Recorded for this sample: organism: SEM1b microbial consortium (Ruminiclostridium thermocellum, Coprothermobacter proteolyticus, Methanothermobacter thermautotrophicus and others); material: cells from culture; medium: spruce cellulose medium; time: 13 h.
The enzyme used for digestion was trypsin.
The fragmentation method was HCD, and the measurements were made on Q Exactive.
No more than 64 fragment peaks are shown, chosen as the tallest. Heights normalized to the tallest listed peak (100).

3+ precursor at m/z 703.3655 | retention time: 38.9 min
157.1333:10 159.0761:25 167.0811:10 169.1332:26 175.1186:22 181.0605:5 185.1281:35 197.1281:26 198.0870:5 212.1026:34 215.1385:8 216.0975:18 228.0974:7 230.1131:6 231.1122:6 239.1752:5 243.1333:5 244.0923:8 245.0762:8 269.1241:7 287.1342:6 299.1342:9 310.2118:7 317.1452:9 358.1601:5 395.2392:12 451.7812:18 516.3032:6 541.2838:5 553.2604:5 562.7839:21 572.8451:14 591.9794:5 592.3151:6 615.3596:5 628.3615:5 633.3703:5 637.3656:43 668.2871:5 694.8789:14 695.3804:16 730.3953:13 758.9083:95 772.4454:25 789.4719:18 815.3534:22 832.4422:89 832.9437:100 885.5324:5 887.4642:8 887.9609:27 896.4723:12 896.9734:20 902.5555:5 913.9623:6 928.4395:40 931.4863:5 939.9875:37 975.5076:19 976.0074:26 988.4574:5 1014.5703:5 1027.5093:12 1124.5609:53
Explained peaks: b(2)+ at 159.0761 | y(1)+ at 175.1186 | internal SQ-H2O at 198.0870 | b(3)-H2O+ at 212.1026 | internal EL-CO at 215.1385 | internal SQ at 216.0975 | b(3)+ at 230.1131 | internal EL at 243.1333 | internal GAD at 244.0923 | internal DE at 245.0762 | internal ASQ-H2O at 269.1241 | internal ASQ at 287.1342 | b(4)-H2O+ at 299.1342 | b(4)+ at 317.1452 | internal DEL at 358.1601 | y(6)++ at 395.2392 | y(7)++ at 451.7812 | y(8)++ at 516.3032 | y(9)++ at 572.8451 | internal PTFLR at 615.3596 | y(10)-H2O++ at 628.3615 | y(10)++ at 637.3656 | y(11)++ at 694.8789 | y(11)++ M+1 at 695.3804 | y(12)++ at 730.3953 | y(13)++ at 758.9083 | y(6)-NH3+ at 772.4454 | y(6)+ at 789.4719 | y(14)++ at 832.4422 | y(14)++ M+1 at 832.9437 | y(7)-NH3+ at 885.5324 | y(15)-H2O++ at 887.4642 | y(15)-NH3++ at 887.9609 | y(15)++ at 896.4723 | y(15)++ M+1 at 896.9734 | y(7)+ at 902.5555 | y(16)++ at 939.9875 | y(17)++ at 975.5076 | y(17)++ M+1 at 976.0074 | y(8)-NH3+ at 1014.5703
Ranked matches:
  ASASQFGADELEIPTFLRR: 0.99
Modified residues: none
Chemical formula: C93H146N26O30
Share of listed intensity explained: 71%
Bond coverage: 13 of 18
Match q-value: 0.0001
Protein: Cell division protein FtsZ (ftsZ, A3DCK4)
Order not shown by the fragments: A1-S2, P14-R18